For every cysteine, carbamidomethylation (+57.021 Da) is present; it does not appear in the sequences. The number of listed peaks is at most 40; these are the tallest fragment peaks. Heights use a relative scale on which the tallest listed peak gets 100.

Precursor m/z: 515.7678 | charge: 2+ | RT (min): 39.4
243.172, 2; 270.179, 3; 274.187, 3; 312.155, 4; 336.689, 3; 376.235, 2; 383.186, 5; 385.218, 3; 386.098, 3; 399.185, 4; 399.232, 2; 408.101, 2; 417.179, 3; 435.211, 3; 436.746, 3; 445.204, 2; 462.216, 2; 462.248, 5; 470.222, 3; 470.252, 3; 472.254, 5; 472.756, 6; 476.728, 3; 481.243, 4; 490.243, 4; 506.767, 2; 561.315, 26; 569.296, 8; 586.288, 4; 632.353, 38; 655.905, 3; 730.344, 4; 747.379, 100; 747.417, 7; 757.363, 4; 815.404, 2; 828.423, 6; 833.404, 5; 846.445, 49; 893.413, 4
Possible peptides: {"SPVDAVMVGR": 0.99}
Modifications: none
Monoisotopic mass: 1029.5277 Da
Error: -6.5 ppm
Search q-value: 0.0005
Observed mass: 1029.521 Da
Fragment annotation: 747.379 -> y(7) | 846.445 -> y(8) | 632.353 -> y(6) | 561.315 -> y(5) | 569.296 -> b(6) | 472.756 -> y(9)^2 isotope | 462.248 -> y(4) | 472.254 -> y(9)^2 | 399.185 -> b(4) | 312.155 -> internal PVD | 417.179 -> internal DAVM | 470.222 -> b(5) | 506.767 -> p-18^2

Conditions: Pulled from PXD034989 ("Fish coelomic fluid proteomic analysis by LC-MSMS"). Enzymatic digestion was performed using trypsin. Instrument of acquisition: timsTOF Pro.